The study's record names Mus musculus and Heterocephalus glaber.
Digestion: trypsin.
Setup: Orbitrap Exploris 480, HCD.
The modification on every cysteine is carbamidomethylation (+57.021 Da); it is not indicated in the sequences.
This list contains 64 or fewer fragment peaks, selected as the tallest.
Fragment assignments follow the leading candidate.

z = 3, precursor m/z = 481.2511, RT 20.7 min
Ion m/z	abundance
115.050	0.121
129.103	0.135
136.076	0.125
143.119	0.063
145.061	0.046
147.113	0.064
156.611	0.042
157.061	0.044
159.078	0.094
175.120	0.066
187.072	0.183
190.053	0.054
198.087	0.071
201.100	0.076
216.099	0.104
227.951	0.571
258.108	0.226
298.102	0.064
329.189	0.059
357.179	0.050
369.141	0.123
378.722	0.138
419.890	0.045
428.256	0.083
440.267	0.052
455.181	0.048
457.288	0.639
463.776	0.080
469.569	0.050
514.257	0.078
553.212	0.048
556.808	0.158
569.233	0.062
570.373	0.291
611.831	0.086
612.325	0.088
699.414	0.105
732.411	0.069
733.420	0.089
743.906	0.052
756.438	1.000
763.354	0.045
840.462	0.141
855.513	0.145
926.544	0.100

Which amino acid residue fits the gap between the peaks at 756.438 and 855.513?
The spacing comes out at 99.075. That corresponds to valine (V), residue mass 99.068.

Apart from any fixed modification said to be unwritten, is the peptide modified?
No, none.

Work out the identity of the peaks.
{"y1": 147.113, "y4": 457.288, "y5": 570.373, "y6": 699.414, "y7": 756.438, "y7^2": 378.722, "y8": 855.513, "y8^2": 428.256, "y9": 926.544, "y9^2": 463.776, "y11^2": 556.808, "b2": 115.050, "y1-18": 129.103, "y4-17": 440.267, "y12-18^2": 611.831, "y12-17^2": 612.325, "b7-18": 569.233, "int(GS)": 145.061, "int(GE-28)": 159.078, "int(GE)": 187.072, "int(SQ-18)": 198.087, "int(SQ)": 216.099, "int(GEA)": 258.108, "int(GEAV)": 357.179}

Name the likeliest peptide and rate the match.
{"GGSQGEAVGELPRGK": "99%"}

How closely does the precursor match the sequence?
Error -0.4 ppm vs. calculated m/z 481.2513.

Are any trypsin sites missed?
Cleavage was missed after R13, for a total of 1.

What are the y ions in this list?
y1, y4, y5, y6, y7, y8, y9 and y11.